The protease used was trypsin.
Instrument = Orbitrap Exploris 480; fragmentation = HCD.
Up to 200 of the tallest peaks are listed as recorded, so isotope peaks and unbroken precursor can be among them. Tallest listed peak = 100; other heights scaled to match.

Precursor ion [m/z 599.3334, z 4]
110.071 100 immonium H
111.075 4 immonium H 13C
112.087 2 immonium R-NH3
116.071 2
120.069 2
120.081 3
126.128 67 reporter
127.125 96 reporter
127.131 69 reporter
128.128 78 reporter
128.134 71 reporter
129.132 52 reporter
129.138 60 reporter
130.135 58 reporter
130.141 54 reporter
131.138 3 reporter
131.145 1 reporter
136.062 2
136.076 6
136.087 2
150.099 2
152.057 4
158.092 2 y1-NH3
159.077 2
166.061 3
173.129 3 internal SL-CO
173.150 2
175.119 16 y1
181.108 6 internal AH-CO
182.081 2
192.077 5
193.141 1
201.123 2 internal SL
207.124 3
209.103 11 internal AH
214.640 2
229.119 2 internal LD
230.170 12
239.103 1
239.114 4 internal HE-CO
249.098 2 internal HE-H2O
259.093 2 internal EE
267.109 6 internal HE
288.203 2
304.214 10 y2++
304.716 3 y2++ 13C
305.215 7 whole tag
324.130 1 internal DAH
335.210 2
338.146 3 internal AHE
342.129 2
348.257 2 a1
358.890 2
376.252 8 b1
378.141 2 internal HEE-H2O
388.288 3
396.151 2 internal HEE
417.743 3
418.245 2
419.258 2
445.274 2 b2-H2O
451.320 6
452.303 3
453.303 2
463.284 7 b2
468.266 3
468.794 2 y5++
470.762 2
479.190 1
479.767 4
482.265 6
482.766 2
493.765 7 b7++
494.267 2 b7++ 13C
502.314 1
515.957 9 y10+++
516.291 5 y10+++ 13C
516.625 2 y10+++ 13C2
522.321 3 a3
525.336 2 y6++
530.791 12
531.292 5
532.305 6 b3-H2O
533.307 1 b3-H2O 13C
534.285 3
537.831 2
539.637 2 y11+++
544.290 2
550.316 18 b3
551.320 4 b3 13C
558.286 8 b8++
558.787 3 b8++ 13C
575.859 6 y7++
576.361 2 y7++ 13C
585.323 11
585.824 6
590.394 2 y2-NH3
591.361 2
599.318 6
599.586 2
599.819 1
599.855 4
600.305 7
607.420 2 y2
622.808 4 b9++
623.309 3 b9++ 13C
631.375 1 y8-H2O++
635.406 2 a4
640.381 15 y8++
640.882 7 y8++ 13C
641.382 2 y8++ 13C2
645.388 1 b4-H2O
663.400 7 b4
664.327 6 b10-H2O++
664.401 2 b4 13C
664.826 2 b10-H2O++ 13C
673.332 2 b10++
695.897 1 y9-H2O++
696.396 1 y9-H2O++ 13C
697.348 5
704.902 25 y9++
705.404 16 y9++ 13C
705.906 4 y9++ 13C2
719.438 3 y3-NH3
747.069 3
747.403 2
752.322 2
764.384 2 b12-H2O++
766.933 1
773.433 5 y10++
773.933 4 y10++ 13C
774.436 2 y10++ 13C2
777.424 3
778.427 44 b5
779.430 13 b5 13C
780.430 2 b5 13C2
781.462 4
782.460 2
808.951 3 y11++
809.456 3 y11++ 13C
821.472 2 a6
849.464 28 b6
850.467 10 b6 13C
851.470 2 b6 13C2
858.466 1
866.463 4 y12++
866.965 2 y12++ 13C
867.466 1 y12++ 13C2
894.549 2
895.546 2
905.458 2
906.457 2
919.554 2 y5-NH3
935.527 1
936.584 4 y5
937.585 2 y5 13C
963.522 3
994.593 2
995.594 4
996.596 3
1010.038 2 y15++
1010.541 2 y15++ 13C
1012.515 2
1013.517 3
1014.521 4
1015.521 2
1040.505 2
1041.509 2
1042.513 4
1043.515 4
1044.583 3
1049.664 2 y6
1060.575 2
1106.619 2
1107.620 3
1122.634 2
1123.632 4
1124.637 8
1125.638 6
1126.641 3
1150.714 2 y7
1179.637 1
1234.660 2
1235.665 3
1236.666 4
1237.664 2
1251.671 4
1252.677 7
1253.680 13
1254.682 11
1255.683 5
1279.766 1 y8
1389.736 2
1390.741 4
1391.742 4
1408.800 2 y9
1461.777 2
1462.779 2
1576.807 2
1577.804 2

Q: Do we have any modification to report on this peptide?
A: Yes. On the peptide: a TMTpro tag on the N-terminus and a TMTpro tag on K15.

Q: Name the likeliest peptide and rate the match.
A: (+304.21)-ASSLDAHEETISIEK(+304.21)R - 0.99

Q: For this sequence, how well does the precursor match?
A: Expected m/z 599.3335; deviation -0.1 ppm.

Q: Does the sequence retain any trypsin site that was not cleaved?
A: 1, on the C-terminal side of K15.